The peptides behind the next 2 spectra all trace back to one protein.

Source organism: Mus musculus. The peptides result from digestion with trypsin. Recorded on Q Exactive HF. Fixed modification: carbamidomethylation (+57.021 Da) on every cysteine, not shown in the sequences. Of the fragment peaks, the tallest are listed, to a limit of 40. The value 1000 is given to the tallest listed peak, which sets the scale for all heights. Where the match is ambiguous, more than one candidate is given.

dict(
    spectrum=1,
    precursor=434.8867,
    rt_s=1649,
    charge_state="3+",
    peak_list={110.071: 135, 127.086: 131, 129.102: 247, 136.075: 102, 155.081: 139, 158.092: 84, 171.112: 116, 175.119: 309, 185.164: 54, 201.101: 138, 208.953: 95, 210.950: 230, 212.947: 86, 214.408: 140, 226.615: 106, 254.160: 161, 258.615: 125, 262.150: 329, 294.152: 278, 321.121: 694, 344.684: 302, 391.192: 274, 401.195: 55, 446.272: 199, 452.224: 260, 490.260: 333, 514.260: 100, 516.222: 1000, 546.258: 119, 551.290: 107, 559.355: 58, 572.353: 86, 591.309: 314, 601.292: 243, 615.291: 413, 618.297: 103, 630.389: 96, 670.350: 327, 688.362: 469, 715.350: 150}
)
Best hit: RPM[+15.9949]DVPTVESR
P(correct): 99%
Competing matches: none
Peak annotations: y1-17 = 158.092; y1 = 175.119; b3^2 = 201.101; b2 = 254.160; b4^2 = 258.615; y2 = 262.150; y6^2 = 344.684; y3 = 391.192; b3 = 401.195; b4-64 = 452.224; y4 = 490.260; b4 = 516.222; b5-64 = 551.290; y5 = 591.309; b5 = 615.291; y6-18 = 670.350; y6 = 688.362

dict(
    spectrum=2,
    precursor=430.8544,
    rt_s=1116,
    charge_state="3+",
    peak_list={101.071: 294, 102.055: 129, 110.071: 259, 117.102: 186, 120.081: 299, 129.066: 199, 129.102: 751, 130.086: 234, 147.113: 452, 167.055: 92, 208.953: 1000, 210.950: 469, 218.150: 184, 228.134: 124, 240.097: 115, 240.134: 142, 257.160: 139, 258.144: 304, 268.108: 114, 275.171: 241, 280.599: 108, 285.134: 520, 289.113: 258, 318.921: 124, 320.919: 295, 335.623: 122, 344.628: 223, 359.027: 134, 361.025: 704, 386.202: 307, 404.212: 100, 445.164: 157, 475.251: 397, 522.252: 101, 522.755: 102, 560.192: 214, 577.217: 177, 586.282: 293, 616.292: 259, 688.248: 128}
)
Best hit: FHCDQQAEQK
P(correct): 99%
Competing matches: none
Peak annotations: Q immonium = 101.071; E immonium = 102.055; H immonium = 110.071; F immonium = 120.081; y1-18 = 129.102; y1-17 = 130.086; y1 = 147.113; y2-18 = 257.160; y2-17 = 258.144; y2 = 275.171; b4^2 = 280.599; b2 = 285.134; b5-18^2 = 335.623; b5^2 = 344.628; y3-18 = 386.202; y3 = 404.212; b3 = 445.164; y4 = 475.251; b4 = 560.192; y5-17 = 586.282; b5 = 688.248

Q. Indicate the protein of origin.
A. Capping protein-inhibiting regulator of actin dynamics (Cracd, Q5PR69).

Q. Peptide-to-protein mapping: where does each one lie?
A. RPMDVPTVESR (708-718), FHCDQQAEQK (919-928).

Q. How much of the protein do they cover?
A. Covered residues: 21/1291 (2%).